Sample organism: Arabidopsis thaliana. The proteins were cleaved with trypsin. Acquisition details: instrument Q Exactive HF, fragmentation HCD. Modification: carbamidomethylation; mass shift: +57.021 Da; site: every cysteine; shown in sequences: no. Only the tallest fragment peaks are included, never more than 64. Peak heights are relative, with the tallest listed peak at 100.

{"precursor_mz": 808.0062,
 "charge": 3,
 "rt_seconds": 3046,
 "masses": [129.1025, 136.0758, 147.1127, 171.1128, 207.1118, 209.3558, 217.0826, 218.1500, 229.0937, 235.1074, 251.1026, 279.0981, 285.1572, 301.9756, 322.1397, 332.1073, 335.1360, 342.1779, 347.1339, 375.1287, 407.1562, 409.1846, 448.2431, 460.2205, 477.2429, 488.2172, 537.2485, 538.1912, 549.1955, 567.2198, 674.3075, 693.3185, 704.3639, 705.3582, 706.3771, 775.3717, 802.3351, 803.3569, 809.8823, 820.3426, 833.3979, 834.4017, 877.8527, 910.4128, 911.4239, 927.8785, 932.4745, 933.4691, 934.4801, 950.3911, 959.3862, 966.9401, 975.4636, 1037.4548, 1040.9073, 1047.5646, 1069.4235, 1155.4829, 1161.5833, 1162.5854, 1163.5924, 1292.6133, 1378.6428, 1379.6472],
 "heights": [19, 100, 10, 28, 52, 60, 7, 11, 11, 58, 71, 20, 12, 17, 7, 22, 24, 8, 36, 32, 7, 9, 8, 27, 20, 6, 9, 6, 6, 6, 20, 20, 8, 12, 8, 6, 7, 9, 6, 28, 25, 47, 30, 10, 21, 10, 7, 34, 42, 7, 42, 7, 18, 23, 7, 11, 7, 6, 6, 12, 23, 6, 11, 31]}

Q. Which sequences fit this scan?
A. IGNGYYDGTNNTDSFEHQM[+15.9949]SR
Match confidence: 0.99

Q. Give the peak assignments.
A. 409.1846 y3; 537.2485 y4; 674.3075 y5; 803.3569 y6; 1037.4548 y8; 820.3426 y14 2+; 877.8527 y15 2+; 959.3862 y16 2+; 1040.9073 y17 2+; 1069.4235 y18 2+; 171.1128 b2; 285.1572 b3; 342.1779 b4; 950.3911 y16-H2O 2+; 488.2172 b5-NH3; 802.3351 precursor-NH3 3+; 229.0937 internal GNG; 335.1360 internal NGY; 136.0758 immonium Y

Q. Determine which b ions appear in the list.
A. b2, b3 and b4.

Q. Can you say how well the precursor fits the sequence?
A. Theory gives m/z 808.0049; the error is then +1.7 ppm.